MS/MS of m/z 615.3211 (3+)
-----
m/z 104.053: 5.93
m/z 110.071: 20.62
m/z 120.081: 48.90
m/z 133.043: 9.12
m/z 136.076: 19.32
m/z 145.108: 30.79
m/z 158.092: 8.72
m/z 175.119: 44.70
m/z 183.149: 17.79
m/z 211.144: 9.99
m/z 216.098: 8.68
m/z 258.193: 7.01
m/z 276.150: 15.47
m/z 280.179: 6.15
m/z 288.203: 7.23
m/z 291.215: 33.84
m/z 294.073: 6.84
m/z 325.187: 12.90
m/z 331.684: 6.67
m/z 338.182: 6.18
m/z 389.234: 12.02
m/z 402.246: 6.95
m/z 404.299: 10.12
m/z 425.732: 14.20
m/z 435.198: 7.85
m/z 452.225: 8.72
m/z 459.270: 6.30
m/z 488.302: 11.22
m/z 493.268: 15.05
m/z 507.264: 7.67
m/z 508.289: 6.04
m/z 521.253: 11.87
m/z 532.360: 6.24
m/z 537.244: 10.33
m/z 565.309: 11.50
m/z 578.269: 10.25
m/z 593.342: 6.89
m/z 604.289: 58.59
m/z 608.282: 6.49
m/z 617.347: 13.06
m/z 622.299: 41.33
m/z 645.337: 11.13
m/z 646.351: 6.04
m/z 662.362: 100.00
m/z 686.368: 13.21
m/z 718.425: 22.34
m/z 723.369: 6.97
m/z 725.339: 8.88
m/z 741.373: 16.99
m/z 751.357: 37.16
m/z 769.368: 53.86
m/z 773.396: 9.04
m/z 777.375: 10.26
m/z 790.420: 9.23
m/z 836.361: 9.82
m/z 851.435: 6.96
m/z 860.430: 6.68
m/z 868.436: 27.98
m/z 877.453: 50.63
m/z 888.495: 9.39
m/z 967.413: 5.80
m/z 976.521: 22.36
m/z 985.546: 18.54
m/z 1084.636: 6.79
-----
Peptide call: [iTRAQ4plex]-MSTGTFVVSQPLNYR [very high]
Mods: an iTRAQ 4-plex tag on the N-terminus
Formula: C79[13C]3H130N21[15N]O24S
Precursor mass error: -0.3 ppm
Intensity explained: 67%
Bonds covered: 12 of 14
From protein: 4-trimethylaminobutyraldehyde dehydrogenase (Aldh9a1, Q9JLJ2)
Residues: 1-15
Matched peaks:
104.053: imm. M
120.081: imm. F
136.076: imm. Y
145.108: cleaved tag
158.092: y1-17
175.119: y1
183.149: int PL-28
211.144: int PL
216.098: int SQ
276.150: b1
325.187: int PLN
331.684: y5^2
338.182: y2
435.198: y3-17
452.225: y3
521.253: b4
565.309: y4
604.289: b5-18
622.299: b5
645.337: y5-17
662.362: y5
741.373: a6
751.357: b6-18
769.368: b6
773.396: y6-17
790.420: y6
860.430: y7-17
868.436: b7
877.453: y7
976.521: y8

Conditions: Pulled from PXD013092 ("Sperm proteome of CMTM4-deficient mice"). Origin (species): Mus musculus. Conditions of this sample: material: sperm; itraq mix: Cmtm4 knockout and wild type. Digestion enzyme: trypsin. Spectra from Q Exactive.